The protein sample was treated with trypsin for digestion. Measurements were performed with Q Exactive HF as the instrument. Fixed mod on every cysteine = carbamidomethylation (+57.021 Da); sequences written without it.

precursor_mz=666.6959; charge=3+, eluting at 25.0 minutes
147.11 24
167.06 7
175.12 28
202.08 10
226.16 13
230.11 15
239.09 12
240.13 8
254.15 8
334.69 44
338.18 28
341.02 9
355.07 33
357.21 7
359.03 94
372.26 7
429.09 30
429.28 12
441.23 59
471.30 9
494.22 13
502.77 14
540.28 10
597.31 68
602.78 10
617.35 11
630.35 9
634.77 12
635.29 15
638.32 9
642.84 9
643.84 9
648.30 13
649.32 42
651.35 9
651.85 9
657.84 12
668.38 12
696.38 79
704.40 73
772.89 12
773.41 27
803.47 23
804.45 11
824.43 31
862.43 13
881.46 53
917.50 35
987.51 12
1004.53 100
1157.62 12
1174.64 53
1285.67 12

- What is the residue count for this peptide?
  It contains 21 residues.

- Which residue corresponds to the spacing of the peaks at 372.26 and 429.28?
  Observed 57.02, residue mass 57.02, matched to glycine (G).

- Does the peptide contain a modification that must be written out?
  Modifications to report: none.

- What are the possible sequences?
  1. SGRAPAGVQGLSNVSSTGPKK (99%)

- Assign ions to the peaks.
  y1 +K (147.11), y3 +PK (372.26), y4 +G (429.28), y6 +ST (617.35), y7 +S (704.40), y8 +V (803.47), y9 +N (917.50), y10 +S (1004.53), y10++ (502.77), y12 +GL (1174.64), y13++ +Q (651.85), b6 (540.28), b7 +G (597.31), b8 +V (696.38), b9 +Q (824.43), b10 +G (881.46), b10++ (441.23), b19++ (862.43), y10-NH3 (987.51), y12-NH3 (1157.62), y13-NH3 (1285.67), y13-H2O++ (642.84), a8 (668.38), int SN (202.08), int PK (226.16), int APA (240.13)

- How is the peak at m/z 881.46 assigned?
  m/z 881.46, ion b10, the first 10 residues (SGRAPAGVQG), charge 1+.

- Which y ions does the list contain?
  y1, y3, y4, y6, y7, y8, y9, y10, y12 and y13.

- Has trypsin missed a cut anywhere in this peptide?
  Missed cleavage count: 2; located after R3 and K20.

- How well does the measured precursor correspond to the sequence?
  From the calculated m/z, 666.6957, an error of +0.2 ppm follows.